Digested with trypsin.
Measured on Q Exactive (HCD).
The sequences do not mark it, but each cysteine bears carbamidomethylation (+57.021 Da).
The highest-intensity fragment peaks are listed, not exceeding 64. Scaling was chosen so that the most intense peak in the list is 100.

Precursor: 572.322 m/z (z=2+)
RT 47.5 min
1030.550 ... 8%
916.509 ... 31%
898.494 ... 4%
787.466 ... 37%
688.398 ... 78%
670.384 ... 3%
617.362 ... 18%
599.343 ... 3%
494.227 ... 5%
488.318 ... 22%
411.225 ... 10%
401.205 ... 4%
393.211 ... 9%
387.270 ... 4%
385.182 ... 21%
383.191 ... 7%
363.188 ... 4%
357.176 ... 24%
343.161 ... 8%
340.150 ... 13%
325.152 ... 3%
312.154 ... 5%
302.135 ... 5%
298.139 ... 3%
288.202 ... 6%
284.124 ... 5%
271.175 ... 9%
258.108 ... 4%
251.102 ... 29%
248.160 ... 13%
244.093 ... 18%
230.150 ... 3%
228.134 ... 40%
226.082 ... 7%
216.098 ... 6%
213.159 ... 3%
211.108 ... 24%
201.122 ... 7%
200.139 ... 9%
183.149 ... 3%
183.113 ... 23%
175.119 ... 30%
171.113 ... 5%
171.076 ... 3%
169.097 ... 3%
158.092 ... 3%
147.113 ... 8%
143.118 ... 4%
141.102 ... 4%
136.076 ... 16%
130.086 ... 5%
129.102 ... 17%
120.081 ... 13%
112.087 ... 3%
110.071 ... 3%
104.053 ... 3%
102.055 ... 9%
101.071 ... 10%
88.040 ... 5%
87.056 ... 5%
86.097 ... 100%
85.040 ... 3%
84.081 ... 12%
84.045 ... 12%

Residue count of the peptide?
Number of residues: 10.

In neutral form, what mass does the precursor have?
By the relation M = (m/z − 1.00728) × 2, M is 1142.629 Da.

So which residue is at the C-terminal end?
Arginine [R].

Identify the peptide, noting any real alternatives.
LNEIADTVLR (99%)

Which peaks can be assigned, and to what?
84.045 immonium E-18, 86.097 immonium L/I, 87.056 immonium N, 88.040 immonium D, 102.055 immonium E, 112.087 immonium R-17, 158.092 y1-17, 175.119 y1, 183.113 TV-18 internal, 200.139 a2, 201.122 TV internal, 211.108 b2-17, 213.159 VL internal, 216.098 NE-28 internal, 226.082 NE-18 internal, 228.134 b2, 244.093 NE internal, 271.175 y2-17, 288.202 y2, 340.150 b3-17, 357.176 b3, 387.270 y3, 401.205 IADT internal, 488.318 y4, 787.466 y7, 898.494 y8-18, 916.509 y8, 1030.550 y9

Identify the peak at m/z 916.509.
m/z 916.509 represents y8, namely the last 8 residues (EIADTVLR), charge 1+.

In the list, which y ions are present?
y1, y2, y3, y4, y7, y8 and y9.

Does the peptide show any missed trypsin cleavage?
No, none.

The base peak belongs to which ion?
The peak at m/z 86.097 is assigned to immonium L/I, which represents the immonium ion of leucine or isoleucine.